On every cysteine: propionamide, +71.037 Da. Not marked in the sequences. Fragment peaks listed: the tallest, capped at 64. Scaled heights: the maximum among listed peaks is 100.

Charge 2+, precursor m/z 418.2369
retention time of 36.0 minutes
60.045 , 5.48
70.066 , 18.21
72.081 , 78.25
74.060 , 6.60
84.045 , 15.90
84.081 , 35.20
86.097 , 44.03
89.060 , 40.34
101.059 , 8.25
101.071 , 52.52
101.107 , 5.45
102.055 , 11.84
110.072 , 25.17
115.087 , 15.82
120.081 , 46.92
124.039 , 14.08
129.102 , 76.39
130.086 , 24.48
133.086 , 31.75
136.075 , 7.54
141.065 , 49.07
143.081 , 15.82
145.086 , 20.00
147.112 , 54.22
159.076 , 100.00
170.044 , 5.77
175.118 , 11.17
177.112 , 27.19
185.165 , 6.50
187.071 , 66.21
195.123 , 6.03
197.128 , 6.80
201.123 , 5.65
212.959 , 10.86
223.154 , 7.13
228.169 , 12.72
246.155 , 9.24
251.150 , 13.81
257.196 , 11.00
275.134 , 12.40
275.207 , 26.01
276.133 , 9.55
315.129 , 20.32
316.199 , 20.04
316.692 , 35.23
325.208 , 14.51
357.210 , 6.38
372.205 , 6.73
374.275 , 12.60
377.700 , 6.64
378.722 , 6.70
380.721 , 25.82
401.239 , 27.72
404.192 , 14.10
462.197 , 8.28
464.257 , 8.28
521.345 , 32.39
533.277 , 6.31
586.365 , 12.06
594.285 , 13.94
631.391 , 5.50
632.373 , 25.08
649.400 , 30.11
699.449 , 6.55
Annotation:
a2	159.08
imm V	72.08
y1-H2O	129.10
b2	187.07
y1	147.11
imm Q	101.07
imm F	120.08
y5-NH3++	316.69
imm K-NH3	84.08
y4	521.35
y5	649.40
y2	275.21
y6-H2O++	380.72
y5-NH3	632.37
y1-NH3	130.09
b3	315.13
imm E-H2O	84.05
y5++	325.21
int VK	228.17
y3	374.28
imm E	102.06
y2-H2O	257.20
int QF	276.13
b4	462.20
imm K	101.11
Candidate: GEQFVKK
Conf.: secure
Mods: none
Chemical formula: C38H62N10O11
Calculated monoisotopic mass: 834.4600 Da
Precursor mass error: -0.8 ppm
Bonds covered: 5 of 6
From protein: Sterol carrier protein 2 (SCP2, P07857)
Protein's organism: Bos taurus
Precursor neutral mass: 834.459 Da
Cleavage: one end was not made by the enzyme
Order taken from the database: G1-E2

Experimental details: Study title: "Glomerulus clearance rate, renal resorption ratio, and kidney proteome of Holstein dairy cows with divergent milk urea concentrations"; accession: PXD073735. The specimen is from Bos taurus. Protein cleavage by trypsin. Analysis was carried out on Q Exactive HF.